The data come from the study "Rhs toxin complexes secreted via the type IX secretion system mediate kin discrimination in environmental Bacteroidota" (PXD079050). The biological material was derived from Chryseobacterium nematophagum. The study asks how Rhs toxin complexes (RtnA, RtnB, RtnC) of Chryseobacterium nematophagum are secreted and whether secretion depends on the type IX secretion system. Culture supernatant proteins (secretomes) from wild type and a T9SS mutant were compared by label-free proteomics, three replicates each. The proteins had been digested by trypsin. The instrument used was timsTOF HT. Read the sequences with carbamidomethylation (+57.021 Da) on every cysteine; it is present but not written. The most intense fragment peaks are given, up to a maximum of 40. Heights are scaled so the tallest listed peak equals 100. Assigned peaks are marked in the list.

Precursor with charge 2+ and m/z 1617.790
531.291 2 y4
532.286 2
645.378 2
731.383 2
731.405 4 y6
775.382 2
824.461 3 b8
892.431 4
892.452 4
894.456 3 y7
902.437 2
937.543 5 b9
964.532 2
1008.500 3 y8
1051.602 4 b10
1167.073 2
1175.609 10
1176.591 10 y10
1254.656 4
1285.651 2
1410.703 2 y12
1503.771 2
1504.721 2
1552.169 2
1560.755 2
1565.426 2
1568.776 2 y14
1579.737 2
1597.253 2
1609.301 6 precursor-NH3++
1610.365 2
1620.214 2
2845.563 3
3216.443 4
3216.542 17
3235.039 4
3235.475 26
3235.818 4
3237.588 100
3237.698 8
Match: VQNALGQIINSYYDSGTSFPANYSIDIQR
P(correct): 90%
Other possibilities: nothing close
PTMs: none
Chemical formula: C143H216N38O48
Calculated mass: 3233.5629 Da
Intensity explained: 17%
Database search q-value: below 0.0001
Source protein: Thiol-activated cytolysin (D1631_06400, A0A3M7L8Z7)
Residues: 147-175
Measured neutral mass: 3233.565 Da
Order not fixed by the main ion series: V1-I8, S11-S15, G16-T17, S18-F19, P20-A21, S24-I25, D26-R29